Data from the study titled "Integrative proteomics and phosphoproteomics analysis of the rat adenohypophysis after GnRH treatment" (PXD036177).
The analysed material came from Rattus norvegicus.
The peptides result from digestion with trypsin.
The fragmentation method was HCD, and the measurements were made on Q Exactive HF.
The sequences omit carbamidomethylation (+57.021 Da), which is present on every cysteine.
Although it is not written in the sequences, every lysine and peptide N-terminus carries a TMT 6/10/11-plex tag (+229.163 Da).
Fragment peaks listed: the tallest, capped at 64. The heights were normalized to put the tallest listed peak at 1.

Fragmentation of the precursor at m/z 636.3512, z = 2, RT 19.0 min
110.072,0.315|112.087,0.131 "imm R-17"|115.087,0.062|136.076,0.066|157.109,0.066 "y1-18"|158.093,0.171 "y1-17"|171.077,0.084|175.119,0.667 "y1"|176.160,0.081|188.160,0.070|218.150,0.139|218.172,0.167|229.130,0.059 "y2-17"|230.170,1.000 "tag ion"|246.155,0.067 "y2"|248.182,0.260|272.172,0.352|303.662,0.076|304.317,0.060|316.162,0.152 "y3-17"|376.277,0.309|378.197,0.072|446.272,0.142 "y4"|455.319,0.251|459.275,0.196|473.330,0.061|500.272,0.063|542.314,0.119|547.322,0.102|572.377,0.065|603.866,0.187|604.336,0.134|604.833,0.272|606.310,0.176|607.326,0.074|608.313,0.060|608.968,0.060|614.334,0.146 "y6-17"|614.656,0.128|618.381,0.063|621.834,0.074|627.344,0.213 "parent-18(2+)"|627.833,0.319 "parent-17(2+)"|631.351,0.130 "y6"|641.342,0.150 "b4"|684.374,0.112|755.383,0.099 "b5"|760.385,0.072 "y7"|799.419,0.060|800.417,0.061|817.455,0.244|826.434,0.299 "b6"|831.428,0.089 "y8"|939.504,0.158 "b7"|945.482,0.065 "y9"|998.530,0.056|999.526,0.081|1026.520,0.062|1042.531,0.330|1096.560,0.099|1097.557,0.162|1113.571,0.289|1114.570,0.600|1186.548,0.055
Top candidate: PNAENAISAR (99%)
Modified residues: only the fixed ones; Theoretical neutral mass: 1270.6833 Da; Precursor error: +3.6 ppm; Share of listed intensity explained: 40%; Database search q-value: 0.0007; Stretches of unproven order: none